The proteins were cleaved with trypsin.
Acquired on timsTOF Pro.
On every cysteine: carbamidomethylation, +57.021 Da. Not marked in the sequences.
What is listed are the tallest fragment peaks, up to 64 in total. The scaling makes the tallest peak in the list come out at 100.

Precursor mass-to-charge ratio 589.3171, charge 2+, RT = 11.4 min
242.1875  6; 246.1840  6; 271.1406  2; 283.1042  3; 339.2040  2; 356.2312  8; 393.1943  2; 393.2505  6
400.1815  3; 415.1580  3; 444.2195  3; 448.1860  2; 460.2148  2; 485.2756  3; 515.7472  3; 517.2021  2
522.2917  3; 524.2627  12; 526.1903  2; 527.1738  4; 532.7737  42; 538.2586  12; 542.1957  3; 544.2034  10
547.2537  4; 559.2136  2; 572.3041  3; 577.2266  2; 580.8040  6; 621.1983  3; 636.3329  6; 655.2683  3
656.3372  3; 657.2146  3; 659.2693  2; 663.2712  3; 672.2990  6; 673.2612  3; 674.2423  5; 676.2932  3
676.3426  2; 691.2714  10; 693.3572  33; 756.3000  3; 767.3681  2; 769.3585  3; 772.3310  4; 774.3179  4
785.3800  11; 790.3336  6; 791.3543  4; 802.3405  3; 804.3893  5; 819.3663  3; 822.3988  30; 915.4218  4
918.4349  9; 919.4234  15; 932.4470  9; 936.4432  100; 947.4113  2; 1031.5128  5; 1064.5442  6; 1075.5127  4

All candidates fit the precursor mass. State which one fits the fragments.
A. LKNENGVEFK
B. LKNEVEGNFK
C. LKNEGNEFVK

Candidate C, LKNEGNEFVK. Matched b and y ion counts: 11 for A, 9 for B and 17 for C.

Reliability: high, 99%
Explained peaks:
246.1840 → y(2)
393.2505 → y(3)
522.2917 → y(4)
636.3329 → y(5)
693.3572 → y(6)
822.3988 → y(7)
936.4432 → y(8)
1064.5442 → y(9)
532.7737 → y(9)++
242.1875 → b(2)
356.2312 → b(3)
485.2756 → b(4)
656.3372 → b(6)
785.3800 → b(7)
393.1943 → b(7)++
932.4470 → b(8)
1031.5128 → b(9)
804.3893 → y(7)-H2O
918.4349 → y(8)-H2O
919.4234 → y(8)-NH3
460.2148 → y(8)-NH3++
524.2627 → y(9)-NH3++
339.2040 → b(3)-NH3
767.3681 → b(7)-H2O
915.4218 → b(8)-NH3
580.8040 → parent-NH3++
415.1580 → int NEGN
448.1860 → int GNEF